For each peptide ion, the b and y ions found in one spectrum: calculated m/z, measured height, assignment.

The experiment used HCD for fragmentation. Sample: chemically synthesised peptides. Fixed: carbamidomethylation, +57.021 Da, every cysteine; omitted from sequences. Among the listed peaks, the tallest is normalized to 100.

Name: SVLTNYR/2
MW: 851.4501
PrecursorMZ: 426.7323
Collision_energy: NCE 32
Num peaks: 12
175.1190 7 y1
187.1077 26 b2
277.1401 1 y4^2
300.1918 1 b3
333.6821 1 y5^2
338.1823 4 y2
383.2163 1 y6^2
401.2395 1 b4
452.2252 13 y3
553.2729 48 y4
666.3569 100 y5
765.4254 1 y6

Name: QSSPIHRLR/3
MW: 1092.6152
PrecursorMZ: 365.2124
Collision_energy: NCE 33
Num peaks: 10
175.1190 65 y1
222.6557 3 y3^2
288.2030 16 y2
291.1852 36 y4^2
347.7272 41 y5^2
396.2536 100 y6^2
439.7696 44 y7^2
483.2856 31 y8^2
581.3630 10 y4
694.4471 3 y5

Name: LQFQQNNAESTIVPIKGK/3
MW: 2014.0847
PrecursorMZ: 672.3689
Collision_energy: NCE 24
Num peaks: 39
147.1128 1 y1
204.1343 3 y2
242.1499 55 b2
271.6867 3 y5^2
321.2209 2 y6^2
332.2292 4 y3
377.7629 1 y7^2
389.2183 8 b3
428.2867 2 y8^2
445.3133 1 y4
471.8028 5 y9^2
517.2769 5 b4
536.3240 3 y10^2
542.3661 44 y5
571.8426 2 y11^2
628.8641 2 y12^2
641.4344 24 y6
645.3355 4 b5
685.8856 8 y13^2
749.9149 10 y14^2
754.5186 8 y7
759.3784 2 b6
813.9441 15 y15^2
855.5662 6 y8
873.4213 3 b7
887.4783 100 y16^2
934.9969 1 b17^2
942.5983 13 y9
944.4584 3 b8
951.5076 3 y17^2
1071.6409 5 y10
1073.5011 2 b9
1142.6780 1 y11
1160.5331 1 b10
1256.7208 1 y12
1261.5808 2 b11
1370.7638 1 y13
1374.6648 1 b12
1473.7333 1 b13

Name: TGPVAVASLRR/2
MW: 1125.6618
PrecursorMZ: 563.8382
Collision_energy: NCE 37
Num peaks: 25
159.0764 9 b2
175.1190 100 y1
256.1292 41 b3
301.6903 2 y5^2
331.2201 4 y2
351.2245 5 y6^2
355.1976 16 b4
386.7430 16 y7^2
426.2347 21 b5
436.2773 5 y8^2
444.3041 4 y3
476.7823 8 b10^2
484.8036 99 y9^2
513.3143 63 y10^2
525.3031 8 b6
531.3362 13 y4
596.3402 2 b7
602.3733 42 y5
701.4417 36 y6
772.4788 49 y7
796.4564 1 b9
871.5472 11 y8
952.5574 17 b10
968.6000 3 y9
1025.6215 1 y10

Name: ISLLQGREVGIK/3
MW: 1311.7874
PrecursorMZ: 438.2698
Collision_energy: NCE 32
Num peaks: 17
147.1128 31 y1
201.1234 33 b2
260.1969 5 y2
314.2074 4 b3
317.2183 8 y3
379.7296 3 y7^2
416.2867 6 y4
443.7589 14 y8^2
500.3009 47 y9^2
556.8430 58 y10^2
600.3589 100 y11^2
701.4304 2 y6
758.4519 19 y7
886.5105 27 y8
897.5153 2 b8
999.5945 15 y9
1053.6051 15 b10

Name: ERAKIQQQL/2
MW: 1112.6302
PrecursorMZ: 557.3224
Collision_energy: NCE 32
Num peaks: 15
132.1019 13 y1
260.1605 23 y2
286.1510 17 b2
357.1881 9 b3
363.7165 14 b6^2
388.2191 7 y3
427.7458 50 b7^2
485.2831 43 b4
491.7751 48 b8^2
492.8011 16 y8^2
516.2776 6 y4
598.3671 59 b5
726.4257 100 b6
828.4938 5 y7
854.4843 92 b7

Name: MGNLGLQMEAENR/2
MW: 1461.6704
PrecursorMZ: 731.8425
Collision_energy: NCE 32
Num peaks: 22
175.1190 11 y1
189.0692 12 b2
289.1619 18 y2
303.1122 80 b3
416.1962 9 b4
418.2045 8 y3
473.2177 7 b5
489.2416 25 y4
524.2480 2 y9^2
580.7900 2 y10^2
586.3018 5 b6
618.2842 23 y5
637.8115 1 y11^2
714.3604 3 b7
749.3246 45 y6
877.3832 58 y7
974.4434 1 b9
990.4673 29 y8
1047.4888 100 y9
1160.5729 15 y10
1274.6157 2 y11
1331.6372 4 y12